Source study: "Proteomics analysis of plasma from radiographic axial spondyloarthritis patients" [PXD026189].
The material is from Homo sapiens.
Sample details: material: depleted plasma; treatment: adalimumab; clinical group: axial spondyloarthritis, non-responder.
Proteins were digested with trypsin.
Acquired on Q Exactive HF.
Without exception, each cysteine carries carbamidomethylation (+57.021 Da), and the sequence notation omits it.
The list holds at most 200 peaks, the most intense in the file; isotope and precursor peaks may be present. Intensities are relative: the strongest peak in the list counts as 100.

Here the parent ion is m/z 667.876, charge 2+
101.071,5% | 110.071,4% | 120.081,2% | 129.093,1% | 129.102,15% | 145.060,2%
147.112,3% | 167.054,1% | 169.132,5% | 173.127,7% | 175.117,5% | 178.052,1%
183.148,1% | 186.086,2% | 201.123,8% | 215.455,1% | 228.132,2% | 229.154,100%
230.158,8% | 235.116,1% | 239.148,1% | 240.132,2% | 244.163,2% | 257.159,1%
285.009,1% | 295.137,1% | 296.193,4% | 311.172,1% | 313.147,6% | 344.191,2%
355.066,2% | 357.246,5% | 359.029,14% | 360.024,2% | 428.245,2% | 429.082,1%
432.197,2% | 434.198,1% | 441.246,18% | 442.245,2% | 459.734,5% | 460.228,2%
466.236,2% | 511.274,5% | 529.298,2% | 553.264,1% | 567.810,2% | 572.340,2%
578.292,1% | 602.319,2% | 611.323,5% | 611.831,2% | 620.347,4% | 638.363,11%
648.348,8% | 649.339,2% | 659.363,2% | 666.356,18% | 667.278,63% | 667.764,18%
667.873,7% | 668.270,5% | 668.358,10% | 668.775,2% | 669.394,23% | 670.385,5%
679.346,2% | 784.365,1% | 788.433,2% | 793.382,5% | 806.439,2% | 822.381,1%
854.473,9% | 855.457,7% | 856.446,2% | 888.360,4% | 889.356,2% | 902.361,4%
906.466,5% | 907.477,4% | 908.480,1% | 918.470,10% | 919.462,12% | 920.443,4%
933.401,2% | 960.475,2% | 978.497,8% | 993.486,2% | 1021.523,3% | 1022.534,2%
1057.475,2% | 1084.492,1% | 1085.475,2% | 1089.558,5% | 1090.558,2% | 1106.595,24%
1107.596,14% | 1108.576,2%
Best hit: LSINTHPSQKPL
Probability correct: 99%
Calculated monoisotopic mass: 1333.7354 Da | Explained intensity: 46% | Backbone bonds with an ion: 9 of 11 | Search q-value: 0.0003 | Taxon: Homo sapiens | Neutral mass: 1333.737 Da | Residues the ladder does not order: H6-P7, S8-Q9
What each peak is:
- y2, 229.154
- y3, 357.246
- y5, 572.340
- y7, 806.439
- y9, 1021.523
- y9++, 511.274
- y10++, 567.810
- y11++, 611.323
- b2, 201.123
- b4, 428.245
- b5, 529.298
- b9, 978.497
- b10, 1106.595
- b11++, 602.319
- y7-H2O, 788.433
- b3-H2O, 296.193
- b6-H2O, 648.348
- b6-NH3, 649.339
- b9-H2O, 960.475
- b10-NH3, 1089.558
- a2, 173.127
- parent-NH3++, 659.363
- parent++, 667.873
- IN internal, 228.132
- HP internal, 235.116
- QK internal, 257.159
- PSQ-H2O internal, 295.137
- PSQ internal, 313.147
- SQK internal, 344.191
- PSQK internal, 441.246
- INTH internal, 466.236
- imm. Q, 101.071
- imm. H, 110.071
- y2 iso1, 230.158
- PSQK internal iso1, 442.245
- y11++ iso1, 611.831
- y9 iso1, 1022.534
- b10-NH3 iso1, 1090.558
- b10 iso1, 1107.596